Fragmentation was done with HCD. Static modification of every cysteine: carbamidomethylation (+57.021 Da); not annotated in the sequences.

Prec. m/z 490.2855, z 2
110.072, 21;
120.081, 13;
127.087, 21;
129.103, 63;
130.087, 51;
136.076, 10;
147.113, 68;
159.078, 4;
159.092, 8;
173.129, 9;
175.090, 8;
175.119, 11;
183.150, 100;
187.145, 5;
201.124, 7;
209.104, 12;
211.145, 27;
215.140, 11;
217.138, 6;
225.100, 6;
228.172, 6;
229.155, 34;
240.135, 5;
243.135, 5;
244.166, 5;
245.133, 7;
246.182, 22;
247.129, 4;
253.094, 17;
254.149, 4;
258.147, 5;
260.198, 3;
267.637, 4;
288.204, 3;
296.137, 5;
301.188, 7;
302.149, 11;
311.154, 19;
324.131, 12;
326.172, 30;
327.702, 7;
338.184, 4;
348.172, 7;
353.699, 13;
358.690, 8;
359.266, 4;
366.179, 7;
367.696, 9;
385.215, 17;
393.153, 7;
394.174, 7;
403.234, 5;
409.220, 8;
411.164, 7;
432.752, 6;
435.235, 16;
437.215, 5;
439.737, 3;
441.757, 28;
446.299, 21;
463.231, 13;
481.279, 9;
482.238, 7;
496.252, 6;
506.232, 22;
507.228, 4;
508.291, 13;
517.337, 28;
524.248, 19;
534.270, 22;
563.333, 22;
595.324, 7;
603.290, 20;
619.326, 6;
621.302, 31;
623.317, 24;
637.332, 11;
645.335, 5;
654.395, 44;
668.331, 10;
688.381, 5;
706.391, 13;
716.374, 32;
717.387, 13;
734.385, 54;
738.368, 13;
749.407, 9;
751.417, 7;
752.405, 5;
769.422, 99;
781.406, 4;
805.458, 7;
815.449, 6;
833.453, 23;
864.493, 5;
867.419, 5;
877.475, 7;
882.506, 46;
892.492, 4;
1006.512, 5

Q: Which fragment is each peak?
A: 147.11 [y_1+], 246.18 [y_2+], 359.27 [y_3+], 446.30 [y_4+], 517.34 [y_5+], 654.40 [y_6+], 327.70 [y_6++], 769.42 [y_7+], 385.22 [y_7++], 882.51 [y_8+], 441.76 [y_8++], 211.15 [b_2+], 326.17 [b_3+], 463.23 [b_4+], 534.27 [b_5+], 267.64 [b_5++], 621.30 [b_6+], 311.15 [b_6++], 734.39 [b_7+], 367.70 [b_7++], 833.45 [b_8+], 129.10 [y_1-H2O+], 130.09 [y_1-NH3+], 228.17 [y_2-H2O+], 229.16 [y_2-NH3+], 215.14 [y_4-NH3++], 751.42 [y_7-H2O+], 864.49 [y_8-H2O+], 432.75 [y_8-H2O++], 603.29 [b_6-H2O+], 302.15 [b_6-H2O++], 716.37 [b_7-H2O+], 358.69 [b_7-H2O++], 815.45 [b_8-H2O+], 183.15 [a_2+], 435.24 [a_4+], 706.39 [a_7+], 805.46 [a_8+], 481.28 [precursor-H2O++], 159.08 [int. AS], 173.13 [int. SL-CO], 201.12 [int. SL], 209.10 [int. HA], 225.10 [int. DH-CO], 253.09 [int. DH], 296.14 [int. HAS], 324.13 [int. DHA], 366.18 [int. LDH], 409.22 [int. HASL], 411.16 [int. DHAS], 437.22 [int. LDHA], 110.07 [H immonium]

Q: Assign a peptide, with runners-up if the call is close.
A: PLDHASLVK (confidence 0.99)

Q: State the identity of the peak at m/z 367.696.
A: The ion observed at m/z 367.696 is b_7++. It represents the first 7 residues (PLDHASL), charge 2+.

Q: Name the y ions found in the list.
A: y1, y2, y3, y4, y5, y6, y7 and y8.

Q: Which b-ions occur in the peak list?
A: b2, b3, b4, b5, b6, b7 and b8.